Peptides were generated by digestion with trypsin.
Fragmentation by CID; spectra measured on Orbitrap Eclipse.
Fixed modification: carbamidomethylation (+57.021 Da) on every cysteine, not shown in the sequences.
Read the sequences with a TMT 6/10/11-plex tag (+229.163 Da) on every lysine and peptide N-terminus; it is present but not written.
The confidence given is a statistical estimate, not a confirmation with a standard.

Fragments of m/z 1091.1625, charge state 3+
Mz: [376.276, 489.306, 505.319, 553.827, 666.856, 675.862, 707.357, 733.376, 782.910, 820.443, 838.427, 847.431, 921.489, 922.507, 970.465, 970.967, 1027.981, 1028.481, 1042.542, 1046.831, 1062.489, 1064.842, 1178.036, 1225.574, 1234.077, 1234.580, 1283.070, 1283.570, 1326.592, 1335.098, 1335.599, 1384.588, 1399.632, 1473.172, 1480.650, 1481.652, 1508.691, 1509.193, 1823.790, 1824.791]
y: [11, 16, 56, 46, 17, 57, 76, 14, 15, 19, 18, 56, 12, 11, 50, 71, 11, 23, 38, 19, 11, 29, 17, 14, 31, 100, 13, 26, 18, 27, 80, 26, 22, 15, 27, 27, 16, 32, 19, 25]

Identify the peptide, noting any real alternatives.
FNTDLTES[Phospho]DMDEVDEDEKDEK (very strong, 99%)

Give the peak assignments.
1234.580: b9-H3PO4+, 1335.599: b19-H3PO4++ 13C, 707.357: b4+, 970.967: y12++ 13C, 675.862: y7++, 847.431: y10++, 505.319: y2+, 970.465: y12++, 553.827: y5++, 1234.077: y17-H3PO4++, 1335.098: b19-H3PO4++, 1481.652: b11-H3PO4+ 13C, 1480.650: b11-H3PO4+, 1283.570: y17++ 13C, 1824.791: b14-H3PO4+ 13C, 1028.481: y13++ 13C, 1823.790: b14-H3PO4+, 820.443: b5+, 838.427: y10-H2O++, 666.856: y7-H2O++, 489.306: y4++, 782.910: y9++, 733.376: y8++, 1283.070: y17++, 921.489: b6+, 376.276: y1+, 1062.489: y14-H3PO4++, 1027.981: y13++

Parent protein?
Mannose-6-phosphate isomerase, putative (PF3D7_0801800, Q8IAL6), residues 585 to 605.

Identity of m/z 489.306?
At m/z 489.306: y4++, corresponding to the last 4 residues (KDEK), charge 2+.

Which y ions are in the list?
y1, y2, y4, y5, y7, y8, y9, y10, y12, y13 and y17.